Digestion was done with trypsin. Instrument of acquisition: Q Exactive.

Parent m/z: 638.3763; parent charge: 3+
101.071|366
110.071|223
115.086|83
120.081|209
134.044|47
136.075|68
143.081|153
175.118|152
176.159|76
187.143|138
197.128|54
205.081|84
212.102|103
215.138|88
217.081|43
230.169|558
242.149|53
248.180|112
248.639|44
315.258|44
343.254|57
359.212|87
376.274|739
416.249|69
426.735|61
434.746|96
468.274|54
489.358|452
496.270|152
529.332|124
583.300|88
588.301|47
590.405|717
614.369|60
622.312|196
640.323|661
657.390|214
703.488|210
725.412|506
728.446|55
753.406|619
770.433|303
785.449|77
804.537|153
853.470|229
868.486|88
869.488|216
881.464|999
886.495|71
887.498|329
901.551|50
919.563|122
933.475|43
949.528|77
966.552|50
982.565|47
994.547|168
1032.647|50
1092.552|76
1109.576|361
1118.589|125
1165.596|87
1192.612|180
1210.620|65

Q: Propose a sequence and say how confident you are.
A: [+229.1629]-EHSGLQLDTLTLK[+229.1629], 0.99

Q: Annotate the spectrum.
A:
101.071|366 imm. Q
110.071|223 imm. H
115.086|83 n/a
120.081|209 n/a
134.044|47 n/a
136.075|68 n/a
143.081|153 n/a
175.118|152 n/a
176.159|76 n/a
187.143|138 int. TL-CO
197.128|54 int. TL-H2O
205.081|84 n/a
212.102|103 n/a
215.138|88 int. TL
217.081|43 int. DT
230.169|558 intact tag
242.149|53 int. LQ
248.180|112 n/a
248.639|44 b2²⁺
315.258|44 n/a
343.254|57 n/a
359.212|87 b1
376.274|739 y1
416.249|69 n/a
426.735|61 n/a
434.746|96 n/a
468.274|54 a2
489.358|452 y2
496.270|152 b2
529.332|124 n/a
583.300|88 b3
588.301|47 n/a
590.405|717 y3
614.369|60 n/a
622.312|196 b4-H2O
640.323|661 b4
657.390|214 y10-NH3²⁺
703.488|210 y4
725.412|506 a5
728.446|55 n/a
753.406|619 b5
770.433|303 n/a
785.449|77 n/a
804.537|153 y5
853.470|229 a6
868.486|88 n/a
869.488|216 n/a
881.464|999 b6
886.495|71 n/a
887.498|329 n/a
901.551|50 y6-H2O
919.563|122 y6
933.475|43 n/a
949.528|77 n/a
966.552|50 a7
982.565|47 n/a
994.547|168 b7
1032.647|50 y7
1092.552|76 b8-NH3
1109.576|361 b8
1118.589|125 n/a
1165.596|87 n/a
1192.612|180 b9-H2O
1210.620|65 b9